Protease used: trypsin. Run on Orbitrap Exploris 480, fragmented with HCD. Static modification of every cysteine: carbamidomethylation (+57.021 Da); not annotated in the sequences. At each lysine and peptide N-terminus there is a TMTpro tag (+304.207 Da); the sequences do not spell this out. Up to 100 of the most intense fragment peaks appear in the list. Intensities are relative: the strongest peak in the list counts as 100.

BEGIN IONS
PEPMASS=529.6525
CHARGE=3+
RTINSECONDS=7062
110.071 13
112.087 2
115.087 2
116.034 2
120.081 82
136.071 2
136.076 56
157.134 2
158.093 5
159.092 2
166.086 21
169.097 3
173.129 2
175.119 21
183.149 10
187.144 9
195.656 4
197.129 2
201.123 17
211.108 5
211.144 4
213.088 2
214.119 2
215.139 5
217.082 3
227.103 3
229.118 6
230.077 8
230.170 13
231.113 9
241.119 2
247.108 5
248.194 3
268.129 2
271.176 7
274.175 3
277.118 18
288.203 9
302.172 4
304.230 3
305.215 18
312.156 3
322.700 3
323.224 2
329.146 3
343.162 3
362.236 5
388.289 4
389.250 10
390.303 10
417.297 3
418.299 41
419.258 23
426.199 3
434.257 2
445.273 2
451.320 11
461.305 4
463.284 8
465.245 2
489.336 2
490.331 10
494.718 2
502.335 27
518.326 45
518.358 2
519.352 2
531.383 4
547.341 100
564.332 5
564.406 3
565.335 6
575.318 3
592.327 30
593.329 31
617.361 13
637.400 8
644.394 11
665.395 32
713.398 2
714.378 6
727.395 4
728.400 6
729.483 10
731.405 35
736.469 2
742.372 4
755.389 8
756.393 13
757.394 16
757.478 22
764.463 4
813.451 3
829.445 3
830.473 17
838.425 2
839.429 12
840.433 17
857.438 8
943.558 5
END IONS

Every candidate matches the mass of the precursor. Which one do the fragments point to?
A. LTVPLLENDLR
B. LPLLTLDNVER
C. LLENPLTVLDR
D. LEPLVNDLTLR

D, which is LEPLVNDLTLR.

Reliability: 99%
Peak annotations:
* 112.087 = immonium R-NH3
* 158.093 = y1-NH3
* 175.119 = y1
* 271.176 = y2-NH3
* 288.203 = y2
* 305.215 = cleaved tag
* 329.146 = int. VND
* 343.162 = int. NDL
* 389.250 = y3
* 390.303 = a1
* 418.299 = b1
* 502.335 = y4
* 547.341 = b2
* 617.361 = y5
* 644.394 = b3
* 713.398 = y6-H2O
* 714.378 = y6-NH3
* 729.483 = a4
* 731.405 = y6
* 757.478 = b4
* 813.451 = y7-NH3
* 830.473 = y7
* 943.558 = y8